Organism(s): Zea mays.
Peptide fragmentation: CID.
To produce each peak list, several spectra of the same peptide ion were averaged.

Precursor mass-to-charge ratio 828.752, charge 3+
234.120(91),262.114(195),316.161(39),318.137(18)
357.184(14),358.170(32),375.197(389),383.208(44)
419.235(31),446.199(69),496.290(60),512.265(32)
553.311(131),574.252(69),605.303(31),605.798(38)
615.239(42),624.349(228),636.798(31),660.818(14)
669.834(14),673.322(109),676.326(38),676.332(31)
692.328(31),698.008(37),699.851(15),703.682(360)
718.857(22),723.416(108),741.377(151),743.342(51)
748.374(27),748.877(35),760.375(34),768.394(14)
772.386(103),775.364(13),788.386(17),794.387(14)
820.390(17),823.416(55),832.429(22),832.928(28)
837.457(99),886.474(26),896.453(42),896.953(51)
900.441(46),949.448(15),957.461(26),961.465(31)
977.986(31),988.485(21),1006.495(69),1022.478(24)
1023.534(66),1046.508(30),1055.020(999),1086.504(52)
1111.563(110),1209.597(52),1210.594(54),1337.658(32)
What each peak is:
318.137  int. PGY
358.170  b3-H2O
383.208  y3
419.235  y8++
446.199  int. PGYQ
496.290  y4
512.265  y9++
553.311  y5
574.252  int. PGYQQ
605.303  y11++
605.798  y11++ isotope
624.349  y6
660.818  y12-NH3++
673.322  int. PGYQQV
703.682  y19+++
718.857  y13++
723.416  y7
741.377  y20+++
768.394  y14++
823.416  y15-H2O++
832.429  y15++
832.928  y15++ isotope
837.457  y8
896.453  y16++
896.953  y16++ isotope
977.986  y17++
1006.495  y18++
1023.534  y9
1046.508  y19-NH3++
1055.020  y19++
1111.563  y20++
1209.597  y11
1210.594  y11 isotope
1337.658  y12
Best hit: N[+0.9840]FLPGYQQVVQGEWNVAGIAHR
Match confidence: 0.65
Alternatives: NFLPGYQQ[+0.9840]VVQGEWNVAGIAHR (confidence 0.25); NFLPGYQ[+0.9840]QVVQGEWNVAGIAHR (confidence 0.05)